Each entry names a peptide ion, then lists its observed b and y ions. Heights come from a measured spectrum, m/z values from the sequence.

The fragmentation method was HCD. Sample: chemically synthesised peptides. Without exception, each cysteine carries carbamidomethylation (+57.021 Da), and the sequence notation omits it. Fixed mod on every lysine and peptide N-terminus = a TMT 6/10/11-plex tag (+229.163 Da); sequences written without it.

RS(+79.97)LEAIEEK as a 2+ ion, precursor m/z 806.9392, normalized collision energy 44
376.276 999 y1
386.271 989 b1
398.202 20 b4++
505.318 549 y2
634.361 400 y3
747.445 180 y4
795.396 20 b4
818.482 220 y5
947.525 80 y6
1060.609 80 y7

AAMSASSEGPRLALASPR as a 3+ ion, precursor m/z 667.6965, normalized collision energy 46
175.119 999 y1
272.172 632 y2
301.207 779 b1
359.204 220 y3
372.244 940 b2
430.241 353 y4
490.804 44 y9++
503.285 676 b3
519.314 485 y10++
543.325 353 y5
590.317 793 b4
614.362 617 y6
627.352 44 y12++
637.822 147 b11++
661.354 441 b5
694.364 103 b12++
727.446 441 y7
729.882 220 b13++
748.386 309 b6
749.902 44 y15++
786.424 147 b14++
815.422 59 y16++
821.943 44 b15++
835.418 162 b7
850.941 59 y17++
964.461 147 b8

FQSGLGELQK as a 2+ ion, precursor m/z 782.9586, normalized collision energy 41
376.276 769 y1
377.239 999 b1
504.334 470 y2
505.297 699 b2
592.329 370 b3
617.418 390 y3
649.351 639 b4
746.461 90 y4
762.435 300 b5
803.482 320 y5
819.456 340 b6
916.567 80 y6
948.499 529 b7
973.588 140 y7
1060.620 150 y8
1061.583 190 b8
1188.679 50 y9
1189.641 90 b9

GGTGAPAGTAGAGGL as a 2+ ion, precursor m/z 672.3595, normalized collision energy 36
132.102 100 y1
189.123 100 y2
246.145 100 y3
287.192 10 b1
317.182 30 y4
344.213 10 b2
374.203 40 y5
445.261 50 b3
502.282 140 b4
573.319 999 b5
670.372 30 b6
741.409 180 b7
771.400 20 y10
798.431 150 b8
899.478 110 b9
970.516 50 b10
1027.537 50 b11
1098.574 10 b12

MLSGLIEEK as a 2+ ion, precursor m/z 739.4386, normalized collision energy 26
361.211 999 b1
376.276 819 y1
474.295 889 b2
505.318 729 y2
561.327 519 b3
618.348 260 b4
634.361 699 y3
731.432 849 b5
747.445 559 y4
844.516 509 b6
860.529 140 y5
917.551 470 y6
973.559 519 b7
1004.583 879 y7
1102.602 380 b8
1117.667 689 y8

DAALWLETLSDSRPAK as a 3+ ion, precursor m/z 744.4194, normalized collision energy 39
272.686 60 y3++
345.197 310 b1
376.276 380 y1
394.253 999 y5++
416.234 240 b2
447.313 50 y2
487.271 410 b3
495.283 50 y7++
544.366 589 y3
600.355 549 b4
602.348 170 y9++
666.870 70 y10++
786.435 320 b5
816.451 100 y12++
844.446 70 b13++
872.993 90 y13++
899.519 150 b6
908.512 40 y14++
944.031 50 y15++
989.558 70 y7
1028.561 150 b7
1102.642 70 y8
1203.689 70 y9
1332.732 120 y10
1444.752 100 b11
1445.816 120 y11

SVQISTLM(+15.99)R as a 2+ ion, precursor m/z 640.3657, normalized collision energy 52
175.119 849 y1
317.202 979 b1
416.271 829 b2
482.268 10 y8++
544.329 999 b3
657.413 170 b4
744.445 110 b5
845.493 30 b6

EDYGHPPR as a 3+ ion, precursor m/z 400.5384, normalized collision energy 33
175.119 350 y1
185.116 140 y3++
253.645 90 y4++
272.172 170 y2
282.156 20 y5++
359.213 40 b1
363.688 60 y6++
369.224 999 y3
416.195 50 b5++
474.240 420 b2
506.283 40 y4
563.305 30 y5
637.303 160 b3
694.325 769 b4
831.383 30 b5

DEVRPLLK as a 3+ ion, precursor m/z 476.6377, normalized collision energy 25
345.197 100 b1
350.252 80 y4++
365.208 569 b4++
376.276 130 y1
428.303 10 y5++
470.277 20 b6++
474.240 480 b2
477.837 999 y6++
489.360 120 y2
526.819 60 b7++
542.358 180 y7++
573.308 40 b3
602.444 30 y3
699.497 350 y4

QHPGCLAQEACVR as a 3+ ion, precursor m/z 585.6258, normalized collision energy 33
175.119 140 y1
248.147 60 b2++
274.187 40 y2
296.674 20 b3++
325.185 240 b4++
358.229 290 b1
405.200 579 b5++
434.218 60 y3
461.742 240 b6++
495.288 999 b2
497.261 140 b7++
505.255 250 y4
561.290 90 b8++
625.811 70 b9++
630.795 220 y11++
634.298 310 y5
649.362 50 b4
661.330 50 b10++
762.356 460 y6
809.393 40 b5
833.393 679 y7
922.477 40 b6
946.477 210 y8
993.514 40 b7
1106.508 120 y9
1163.530 120 y10
1260.582 20 y11

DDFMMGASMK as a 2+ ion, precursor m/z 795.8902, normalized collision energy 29
345.197 340 b1
376.276 509 y1
460.224 999 b2
507.316 140 y2
594.348 290 y3
607.292 270 b3
665.385 120 y4
722.407 549 y5
738.333 360 b4
853.447 370 y6
869.373 320 b5
984.488 220 y7
997.432 170 b7
1084.464 160 b8
1131.556 480 y8
1215.505 150 b9
1246.583 190 y9